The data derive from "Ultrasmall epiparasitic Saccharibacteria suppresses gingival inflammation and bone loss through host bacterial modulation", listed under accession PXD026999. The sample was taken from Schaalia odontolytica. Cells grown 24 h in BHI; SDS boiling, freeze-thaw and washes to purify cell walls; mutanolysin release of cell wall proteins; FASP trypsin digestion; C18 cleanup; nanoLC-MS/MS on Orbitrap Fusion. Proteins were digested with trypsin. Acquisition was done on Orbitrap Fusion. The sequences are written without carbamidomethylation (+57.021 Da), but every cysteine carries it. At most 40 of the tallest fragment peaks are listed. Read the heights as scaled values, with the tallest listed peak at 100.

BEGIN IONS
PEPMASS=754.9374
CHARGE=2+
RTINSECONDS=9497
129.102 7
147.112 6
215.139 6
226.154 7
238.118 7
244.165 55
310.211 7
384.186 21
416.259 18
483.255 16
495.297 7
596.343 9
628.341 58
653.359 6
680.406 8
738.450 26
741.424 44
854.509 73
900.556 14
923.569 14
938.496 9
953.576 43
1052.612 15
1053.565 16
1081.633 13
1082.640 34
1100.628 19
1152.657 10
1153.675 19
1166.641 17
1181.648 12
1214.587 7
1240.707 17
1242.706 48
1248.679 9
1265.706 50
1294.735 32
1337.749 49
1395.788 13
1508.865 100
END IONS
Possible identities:
#1 ITLEEGKPANIVPK (99%)
Formula: C68H117N17O21
Monoisotopic mass: 1507.8610 Da
Error: -0.5 ppm
Intensity explained: 42%
Bonds covered: 10 of 13
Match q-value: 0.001
Precursor neutral mass: 1507.860 Da
Order not shown by the fragments: G6-K7, P8-N10
Annotated peaks:
- 129.10: y1-H2O
- 147.11: y1
- 215.14: b2
- 226.15: y2-H2O
- 244.17: y2
- 310.21: b3-H2O
- 738.45: y7
- 923.57: y9
- 1052.61: y10
- 1053.57: b10
- 1166.64: b11
- 1181.65: y11
- 1248.68: b12-NH3
- 1265.71: b12
- 1294.74: y12
- 1395.79: y13
- 1508.87: precursor